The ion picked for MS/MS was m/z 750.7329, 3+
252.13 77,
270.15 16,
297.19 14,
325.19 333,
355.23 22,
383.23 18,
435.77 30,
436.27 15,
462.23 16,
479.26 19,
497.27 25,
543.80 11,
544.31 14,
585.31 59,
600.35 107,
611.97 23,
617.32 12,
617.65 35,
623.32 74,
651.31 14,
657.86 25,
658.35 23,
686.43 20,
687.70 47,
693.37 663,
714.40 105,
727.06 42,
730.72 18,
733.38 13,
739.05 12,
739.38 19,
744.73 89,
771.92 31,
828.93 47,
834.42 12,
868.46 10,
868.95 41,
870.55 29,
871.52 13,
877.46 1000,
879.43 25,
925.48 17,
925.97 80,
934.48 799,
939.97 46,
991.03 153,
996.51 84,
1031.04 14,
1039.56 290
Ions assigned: 877.46 is y_15++ | 934.48 is y_16++ | 693.37 is y_18+++ | 325.19 is internal-PIN | 1039.56 is y_18++ | 991.03 is y_17++ | 600.35 is y_10++ | 714.40 is y_12++ | 744.73 is p-H2O+++ | 925.97 is y_16-NH3++ | 252.13 is b_3-H2O+ | 828.93 is y_14++ | 727.06 is y_19+++ | 868.95 is y_15-NH3++ | 771.92 is y_13++ | 435.77 is y_7++ | 497.27 is b_5+ | 657.86 is y_11++ | 355.23 is a_4+ | 479.26 is b_5-H2O+ | 383.23 is b_4+ | 925.48 is y_16-H2O++ | 270.15 is b_3+ | 651.31 is internal-PINPND | 544.31 is y_9++ 13C | 1031.04 is y_18-NH3++ | 543.80 is y_9++ | 868.46 is y_15-H2O++
Interpretation: ATPINPNDLDLTDRVVNINR
Reliability: secure
Calculated monoisotopic mass: 2249.1764 Da; Mass error: +0.2 ppm; Explained intensity: 87%; Cleavages seen: 12 of 19; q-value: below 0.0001; From protein: Small ribosomal subunit protein uS5 (rpsE, Q1D758); Position in protein: 2-21; Organism: Myxococcus xanthus; Measured neutral mass: 2249.177 Da; Stretches of unproven order: T12-D13, R14-R20

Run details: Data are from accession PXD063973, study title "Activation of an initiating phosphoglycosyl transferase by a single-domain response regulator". Source species: Myxococcus xanthus DK 1622. Experimental condition: strain: DK1622 background; material: cells. enzyme=trypsin. Acquisition: HCD on Orbitrap Exploris 480.